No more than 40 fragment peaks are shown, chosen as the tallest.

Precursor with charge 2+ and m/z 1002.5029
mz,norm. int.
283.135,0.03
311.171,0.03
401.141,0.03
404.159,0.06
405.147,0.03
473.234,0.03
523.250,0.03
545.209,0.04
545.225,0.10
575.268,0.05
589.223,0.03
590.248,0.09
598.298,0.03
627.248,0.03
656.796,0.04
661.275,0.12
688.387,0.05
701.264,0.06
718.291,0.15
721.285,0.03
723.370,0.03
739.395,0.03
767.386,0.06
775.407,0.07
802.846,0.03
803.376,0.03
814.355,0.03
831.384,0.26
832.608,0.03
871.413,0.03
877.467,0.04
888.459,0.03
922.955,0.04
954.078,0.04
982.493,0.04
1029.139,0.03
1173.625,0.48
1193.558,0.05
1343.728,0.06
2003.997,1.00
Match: NAAM[+15.9949]WAGLPVTTSGQTINR (prob. 90%)
Monoisotopic mass: 2002.9895 Da
Matched intensity: 71%
Cleavages seen: 7 of 18
Fragment annotation: 2003.997 (prec), 1173.625 (y11), 831.384 (b8), 718.291 (b7), 661.275 (b6), 590.248 (b5), 775.407 (y7), 1343.728 (y13), 404.159 (b4), 701.264 (b7-NH3), 767.386 (b8-CH4SO), 688.387 (y6), 814.355 (b8-NH3)

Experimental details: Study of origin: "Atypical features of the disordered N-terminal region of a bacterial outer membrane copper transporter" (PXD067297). The sample originates from Caulobacter vibrioides NA1000. Conditions of this sample: strain: NA1000; medium: PYE. Proteolysis: trypsin. The mass spectrometer was timsTOF Pro.